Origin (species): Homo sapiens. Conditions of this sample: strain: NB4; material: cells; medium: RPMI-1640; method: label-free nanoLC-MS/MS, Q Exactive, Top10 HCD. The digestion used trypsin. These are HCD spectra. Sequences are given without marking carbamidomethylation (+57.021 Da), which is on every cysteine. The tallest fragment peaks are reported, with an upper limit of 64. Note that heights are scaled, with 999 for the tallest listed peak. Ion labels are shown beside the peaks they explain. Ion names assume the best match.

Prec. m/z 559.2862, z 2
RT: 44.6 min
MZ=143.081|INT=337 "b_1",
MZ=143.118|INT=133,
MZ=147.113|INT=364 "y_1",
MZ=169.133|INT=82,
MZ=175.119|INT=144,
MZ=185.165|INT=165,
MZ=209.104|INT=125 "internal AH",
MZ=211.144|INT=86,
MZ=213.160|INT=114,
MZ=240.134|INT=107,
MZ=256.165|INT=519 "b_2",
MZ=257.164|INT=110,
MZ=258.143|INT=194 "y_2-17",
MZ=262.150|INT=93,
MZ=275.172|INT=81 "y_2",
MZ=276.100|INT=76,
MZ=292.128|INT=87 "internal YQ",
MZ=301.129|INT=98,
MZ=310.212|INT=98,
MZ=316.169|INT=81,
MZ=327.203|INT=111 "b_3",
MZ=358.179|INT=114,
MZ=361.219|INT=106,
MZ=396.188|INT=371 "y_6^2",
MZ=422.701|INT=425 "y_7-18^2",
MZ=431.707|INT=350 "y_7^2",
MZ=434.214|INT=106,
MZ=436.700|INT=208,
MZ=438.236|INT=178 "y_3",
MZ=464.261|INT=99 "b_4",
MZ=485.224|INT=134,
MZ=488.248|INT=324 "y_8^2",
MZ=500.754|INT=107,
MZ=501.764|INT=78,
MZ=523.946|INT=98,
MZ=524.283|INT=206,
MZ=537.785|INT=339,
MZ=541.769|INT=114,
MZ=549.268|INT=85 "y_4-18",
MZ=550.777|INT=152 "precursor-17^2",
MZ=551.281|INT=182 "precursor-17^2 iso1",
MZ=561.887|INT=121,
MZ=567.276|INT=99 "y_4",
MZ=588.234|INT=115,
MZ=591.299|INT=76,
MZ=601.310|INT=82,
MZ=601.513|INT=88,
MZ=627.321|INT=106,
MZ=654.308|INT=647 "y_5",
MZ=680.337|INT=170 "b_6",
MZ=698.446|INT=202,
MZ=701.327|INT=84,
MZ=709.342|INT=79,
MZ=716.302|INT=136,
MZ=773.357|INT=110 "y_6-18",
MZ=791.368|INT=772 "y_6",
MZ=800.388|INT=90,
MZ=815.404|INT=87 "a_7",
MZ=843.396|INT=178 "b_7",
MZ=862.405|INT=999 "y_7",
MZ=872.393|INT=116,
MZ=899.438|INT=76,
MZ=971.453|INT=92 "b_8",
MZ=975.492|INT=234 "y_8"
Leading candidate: [+43.0058]-VIAHSEYQK (firm)
Monoisotopic mass: 1116.5564 Da
Error: +1.3 ppm
Intensity explained: 63%
Bonds covered: 8 of 8
Protein: 5-formyltetrahydrofolate cyclo-ligase (MTHFS, P49914)
Precursor neutral mass: 1116.558 Da
Order not fixed by the main ion series: none